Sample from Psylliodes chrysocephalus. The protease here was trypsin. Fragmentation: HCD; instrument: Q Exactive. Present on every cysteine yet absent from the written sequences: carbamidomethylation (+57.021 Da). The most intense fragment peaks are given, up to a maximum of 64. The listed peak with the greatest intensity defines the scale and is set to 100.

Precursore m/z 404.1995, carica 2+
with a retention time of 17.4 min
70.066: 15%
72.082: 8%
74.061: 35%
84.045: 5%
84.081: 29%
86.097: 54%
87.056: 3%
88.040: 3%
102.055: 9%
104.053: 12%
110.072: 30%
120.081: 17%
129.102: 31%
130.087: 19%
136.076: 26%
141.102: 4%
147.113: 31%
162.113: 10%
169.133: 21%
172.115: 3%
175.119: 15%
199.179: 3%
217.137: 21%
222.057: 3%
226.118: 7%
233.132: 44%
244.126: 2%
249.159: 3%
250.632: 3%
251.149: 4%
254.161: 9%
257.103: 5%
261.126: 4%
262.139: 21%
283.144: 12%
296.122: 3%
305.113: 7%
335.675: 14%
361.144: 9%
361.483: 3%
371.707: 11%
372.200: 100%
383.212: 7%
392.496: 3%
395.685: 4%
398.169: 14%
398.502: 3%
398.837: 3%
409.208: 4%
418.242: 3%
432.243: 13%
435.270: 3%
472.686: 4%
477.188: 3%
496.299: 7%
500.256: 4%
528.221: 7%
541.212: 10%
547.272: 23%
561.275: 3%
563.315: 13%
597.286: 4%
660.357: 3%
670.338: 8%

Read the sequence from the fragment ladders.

At charge 2+, a precursor m/z of 404.1995 gives a neutral mass of 806.384 Da.

y series, reading in from the C-terminus, initial value water plus a proton (19.018):
y1 147.113: +128.095 = K
y2 262.139: +115.026 = D
y4 432.243: +170.104 = perhaps A + V, or G + L/I (order unknown)
y5 547.272: +115.029 = D
y6 660.357: +113.085 = L/I
Final y -> MH+: 147.03 = M(+15.99)

What the steps support is M(+15.99)LD<gap 170.104>DK; they leave the rest open. L = Leu or Ile.

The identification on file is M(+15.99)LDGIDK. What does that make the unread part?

The gap of 170.104 is GI, calculated 170.106.
Its calculated mass is 806.384 Da, and the precursor gives 806.384.

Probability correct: 0.99
Fragment annotation:
immonium K-NH3	84.08
immonium L/I	86.10
immonium D	88.04
immonium M	104.05
y1-H2O+	129.10
y1-NH3+	130.09
y1+	147.11
a2+	233.13
y2-H2O+	244.13
b2+	261.13
y2+	262.14
precursor-CH4SO++	372.20
precursor-NH3++	395.69
y4+	432.24
y5+	547.27
b6-CH4SO+	597.29
y6+	660.36